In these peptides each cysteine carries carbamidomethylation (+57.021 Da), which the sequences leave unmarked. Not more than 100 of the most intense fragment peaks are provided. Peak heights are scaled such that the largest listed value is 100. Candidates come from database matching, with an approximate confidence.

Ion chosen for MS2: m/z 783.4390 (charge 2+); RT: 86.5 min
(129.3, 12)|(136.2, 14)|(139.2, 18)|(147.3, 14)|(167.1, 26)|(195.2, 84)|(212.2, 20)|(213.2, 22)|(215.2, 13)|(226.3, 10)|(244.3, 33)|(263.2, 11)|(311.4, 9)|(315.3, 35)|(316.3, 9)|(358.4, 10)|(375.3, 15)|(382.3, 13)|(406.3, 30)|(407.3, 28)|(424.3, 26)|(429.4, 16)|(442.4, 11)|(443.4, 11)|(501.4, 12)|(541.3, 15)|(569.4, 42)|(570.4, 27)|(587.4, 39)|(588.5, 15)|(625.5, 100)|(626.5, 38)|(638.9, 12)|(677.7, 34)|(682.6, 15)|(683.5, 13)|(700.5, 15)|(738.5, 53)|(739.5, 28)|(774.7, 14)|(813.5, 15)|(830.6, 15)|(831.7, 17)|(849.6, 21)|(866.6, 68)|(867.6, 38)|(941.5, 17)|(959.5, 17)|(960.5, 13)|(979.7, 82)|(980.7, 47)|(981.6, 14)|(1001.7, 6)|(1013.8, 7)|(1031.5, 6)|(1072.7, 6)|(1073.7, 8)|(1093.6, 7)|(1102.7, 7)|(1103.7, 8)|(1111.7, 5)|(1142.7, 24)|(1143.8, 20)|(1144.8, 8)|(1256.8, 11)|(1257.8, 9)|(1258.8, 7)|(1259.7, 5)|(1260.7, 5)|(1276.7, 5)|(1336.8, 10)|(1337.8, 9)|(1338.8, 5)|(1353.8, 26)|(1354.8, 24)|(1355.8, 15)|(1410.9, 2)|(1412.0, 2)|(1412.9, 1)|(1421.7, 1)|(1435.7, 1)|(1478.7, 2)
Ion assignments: 147.3 (y1 +K); 244.3 (y2 +P); 315.3 (y3 +A); 429.4 (y4 +N); 625.5 (y6 +PV); 738.5 (y7 +L); 866.6 (y8 +Q); 979.7 (y9 +L); 1142.7 (y10 +Y); 1256.8 (y11 +N); 1353.8 (y12 +P); 677.7 (y12^2+); 1410.9 (y13 +G); 213.2 (b2 +[+42.0106]-LG); 424.3 (b4 +PN); 587.4 (b5 +Y); 700.5 (b6 +L); 941.5 (b8 +QL); 129.3 (y1-H2O); 226.3 (y2-H2O); 849.6 (y8-NH3); 1336.8 (y12-NH3); 195.2 (b2-H2O); 406.3 (b4-H2O); 569.4 (b5-H2O); 682.6 (b6-H2O); 774.7 (precursor-H2O^2+); 136.2 (Imm-Y); 588.5 (b5 iso1); 626.5 (y6 iso1); 739.5 (y7 iso1); 867.6 (y8 iso1); 980.7 (y9 iso1); 1143.8 (y10 iso1); 1257.8 (y11 iso1); 1337.8 (y12-NH3 iso1); 1354.8 (y12 iso1)
Assignment: [+42.0106]-LGPNYLQLPVNAPK
Confidence: 0.55
Other candidates: something unlisted (prob. 0.45)

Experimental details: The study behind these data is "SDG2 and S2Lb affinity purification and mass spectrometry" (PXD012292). Species: Arabidopsis thaliana. Experimental condition: material: seedlings; time: 10 days old. For digestion, trypsin was used. Spectrometer: Orbitrap Fusion. Fragments were measured at unit resolution, so match them within 0.5 m/z.